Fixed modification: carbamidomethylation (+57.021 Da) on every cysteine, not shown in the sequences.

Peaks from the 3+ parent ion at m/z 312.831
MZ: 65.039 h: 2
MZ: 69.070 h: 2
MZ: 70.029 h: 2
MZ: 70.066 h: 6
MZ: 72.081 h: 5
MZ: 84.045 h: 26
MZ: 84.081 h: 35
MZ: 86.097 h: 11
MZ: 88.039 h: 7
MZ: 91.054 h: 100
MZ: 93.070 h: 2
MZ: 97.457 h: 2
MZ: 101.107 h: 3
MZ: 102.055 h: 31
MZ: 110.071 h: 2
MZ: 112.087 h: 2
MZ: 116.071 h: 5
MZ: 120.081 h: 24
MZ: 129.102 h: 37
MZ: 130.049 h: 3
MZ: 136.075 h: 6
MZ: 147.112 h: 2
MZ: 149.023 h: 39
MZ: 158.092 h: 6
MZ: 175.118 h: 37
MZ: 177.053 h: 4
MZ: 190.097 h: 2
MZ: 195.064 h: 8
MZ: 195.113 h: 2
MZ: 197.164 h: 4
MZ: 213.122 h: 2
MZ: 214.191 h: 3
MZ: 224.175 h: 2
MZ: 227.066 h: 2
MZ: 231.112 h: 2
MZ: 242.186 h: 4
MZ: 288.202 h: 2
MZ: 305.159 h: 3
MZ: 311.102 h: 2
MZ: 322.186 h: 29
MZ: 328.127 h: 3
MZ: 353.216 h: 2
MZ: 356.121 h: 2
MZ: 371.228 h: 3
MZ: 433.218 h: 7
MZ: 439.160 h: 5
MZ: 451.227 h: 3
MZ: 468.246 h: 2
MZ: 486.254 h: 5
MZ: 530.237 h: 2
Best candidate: KIEDEFR [secure]
Modified residues: none
Protein: Mesencephalic astrocyte-derived neurotrophic factor homolog (AaeL_AAEL007286, Q172Q3)
Location: 52-58
Protein's organism: Aedes aegypti
Observed mass: 935.471 Da
Assignments: 84.05 is imm E-H2O, 84.08 is imm K-NH3, 86.10 is imm L/I, 88.04 is imm D, 101.11 is a1, 102.06 is imm E, 112.09 is imm R-NH3, 120.08 is imm F, 158.09 is y1-NH3, 175.12 is y1, 214.19 is a2, 224.18 is b2-H2O, 242.19 is b2, 305.16 is y2-NH3, 322.19 is y2, 353.22 is b3-H2O, 371.23 is b3, 433.22 is y3-H2O, 451.23 is y3, 468.25 is b4-H2O, 486.25 is b4

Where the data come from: Organisms in this study: Aedes aegypti and Dengue virus. Protein cleavage by trypsin.